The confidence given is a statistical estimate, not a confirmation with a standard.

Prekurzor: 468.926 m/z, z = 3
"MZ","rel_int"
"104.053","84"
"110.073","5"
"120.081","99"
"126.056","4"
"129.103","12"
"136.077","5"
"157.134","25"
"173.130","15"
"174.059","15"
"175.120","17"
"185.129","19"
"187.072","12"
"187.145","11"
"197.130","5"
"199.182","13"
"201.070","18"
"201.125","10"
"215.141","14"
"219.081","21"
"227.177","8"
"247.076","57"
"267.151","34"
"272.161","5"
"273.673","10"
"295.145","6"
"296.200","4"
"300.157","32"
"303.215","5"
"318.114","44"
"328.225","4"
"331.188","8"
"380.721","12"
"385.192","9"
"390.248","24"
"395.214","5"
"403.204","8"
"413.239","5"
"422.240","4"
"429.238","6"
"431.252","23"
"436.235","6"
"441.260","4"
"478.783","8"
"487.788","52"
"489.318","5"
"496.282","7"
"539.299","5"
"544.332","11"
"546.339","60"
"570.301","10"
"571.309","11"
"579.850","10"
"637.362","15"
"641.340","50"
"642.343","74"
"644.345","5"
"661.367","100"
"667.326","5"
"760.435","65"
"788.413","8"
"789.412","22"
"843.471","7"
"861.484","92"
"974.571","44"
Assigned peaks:
175.120 y_1
303.215 y_2
390.248 y_3
489.318 y_4
546.339 y_5
273.673 y_5^2
661.367 y_6
331.188 y_6^2
760.435 y_7
380.721 y_7^2
861.484 y_8
974.571 y_9
487.788 y_9^2
544.332 y_10^2
579.850 y_11^2
637.362 y_12^2
247.076 b_2
318.114 b_3
644.345 y_6-NH3
843.471 y_8-H2O
422.240 y_8-H2O^2
478.783 y_9-H2O^2
219.081 a_2
157.134 internal-AI-CO
173.130 internal-TV-CO
185.129 internal-AI
187.072 internal-DA
187.145 internal-LT-CO
197.130 internal-LT-H2O
199.182 internal-IL-CO
201.125 internal-TV
215.141 internal-LT
227.177 internal-IL
300.157 internal-DAI
328.225 internal-ILT
413.239 internal-DAIL
429.238 internal-LTVD
104.053 imm M
Possible sequences: {"MDAILTVDGVSKR": "99%"}
Molecular formula: C59H105N17O20S
Matched intensity: 67%
Backbone bonds with an ion: 12 of 12
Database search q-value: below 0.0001
Precursor neutral mass: 1403.756 Da

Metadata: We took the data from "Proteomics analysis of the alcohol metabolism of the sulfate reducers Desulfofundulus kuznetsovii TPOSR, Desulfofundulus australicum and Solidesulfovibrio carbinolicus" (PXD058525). The sample: material: cells; genotype: wild type; treatment: electron donor: ethanol; dose: 20 mM; medium: sulfate basal medium with cobalt and vitamin B12; time: mid-exponential phase. The protease used was trypsin. Spectra were acquired by HCD fragmentation; the instrument was Orbitrap Exploris 480.